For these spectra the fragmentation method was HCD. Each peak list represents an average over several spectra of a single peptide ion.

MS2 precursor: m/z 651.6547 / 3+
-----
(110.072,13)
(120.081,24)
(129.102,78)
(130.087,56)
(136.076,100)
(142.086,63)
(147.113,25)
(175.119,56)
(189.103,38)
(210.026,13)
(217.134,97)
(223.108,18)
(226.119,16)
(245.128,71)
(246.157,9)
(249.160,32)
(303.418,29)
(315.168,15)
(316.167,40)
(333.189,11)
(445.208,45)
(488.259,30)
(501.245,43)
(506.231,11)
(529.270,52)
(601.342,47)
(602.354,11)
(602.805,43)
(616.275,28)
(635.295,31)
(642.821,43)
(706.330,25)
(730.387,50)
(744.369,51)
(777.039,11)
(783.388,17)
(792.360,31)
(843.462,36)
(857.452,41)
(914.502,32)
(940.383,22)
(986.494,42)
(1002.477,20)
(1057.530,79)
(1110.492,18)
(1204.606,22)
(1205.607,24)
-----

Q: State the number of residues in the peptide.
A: 17 residues long.

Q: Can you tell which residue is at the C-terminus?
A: Arginine (R).

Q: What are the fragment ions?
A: {"Y immonium": 136.076, "y1": 175.119, "a2": 223.108, "y2": 246.157, "y4": 488.259, "y5": 601.342, "y5 isotope": 602.354, "y11-H2O++": 642.821, "y6": 730.387, "y7": 843.462, "y8": 914.502, "b8": 940.383, "b10": 1110.492}

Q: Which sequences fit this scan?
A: YSGNKTC[Carbamidomethyl]EVALELNQAR
ID confidence: 0.99

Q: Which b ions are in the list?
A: b8 and b10.

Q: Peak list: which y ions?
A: y1, y2, y4, y5, y6, y7 and y8.